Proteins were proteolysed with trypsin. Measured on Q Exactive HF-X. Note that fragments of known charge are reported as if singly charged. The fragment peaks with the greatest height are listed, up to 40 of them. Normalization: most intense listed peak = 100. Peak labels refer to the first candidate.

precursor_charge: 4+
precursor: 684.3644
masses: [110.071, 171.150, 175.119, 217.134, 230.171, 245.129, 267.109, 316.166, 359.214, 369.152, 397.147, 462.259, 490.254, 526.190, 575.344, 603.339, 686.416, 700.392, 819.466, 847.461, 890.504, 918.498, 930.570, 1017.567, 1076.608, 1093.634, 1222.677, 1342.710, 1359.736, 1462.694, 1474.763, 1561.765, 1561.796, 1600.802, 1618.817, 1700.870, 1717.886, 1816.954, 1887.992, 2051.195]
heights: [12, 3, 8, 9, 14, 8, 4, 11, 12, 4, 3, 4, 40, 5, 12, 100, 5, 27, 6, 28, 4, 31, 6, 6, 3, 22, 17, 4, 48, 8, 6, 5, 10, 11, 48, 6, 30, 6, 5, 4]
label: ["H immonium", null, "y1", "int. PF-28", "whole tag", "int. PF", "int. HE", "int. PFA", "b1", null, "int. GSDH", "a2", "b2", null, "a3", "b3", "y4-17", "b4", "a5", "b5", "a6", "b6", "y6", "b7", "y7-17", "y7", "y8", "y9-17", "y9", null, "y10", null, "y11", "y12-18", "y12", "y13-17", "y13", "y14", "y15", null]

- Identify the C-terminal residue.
  Arginine [R].

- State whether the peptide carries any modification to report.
  Yes, it bears a TMT 6/10/11-plex tag on the N-terminus and a TMT 6/10/11-plex tag on K19.

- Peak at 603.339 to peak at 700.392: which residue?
  The gap amounts to 97.053; the matching residue is proline (P) at residue mass 97.053.

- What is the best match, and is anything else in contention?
  (+229.16)-EMIPFAVVGSDHEYQVNGK(+229.16)R
Certainty: confident, 99%

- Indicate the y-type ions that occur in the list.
  y1, y6, y7, y8, y9, y10, y11, y12, y13, y14 and y15.

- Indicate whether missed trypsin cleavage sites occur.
  The sequence shows 1: after K19.

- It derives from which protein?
  Septin-9 (SEPTIN9, Q9UHD8), residues 493 to 512.

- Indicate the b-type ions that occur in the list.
  b1, b2, b3, b4, b5, b6 and b7.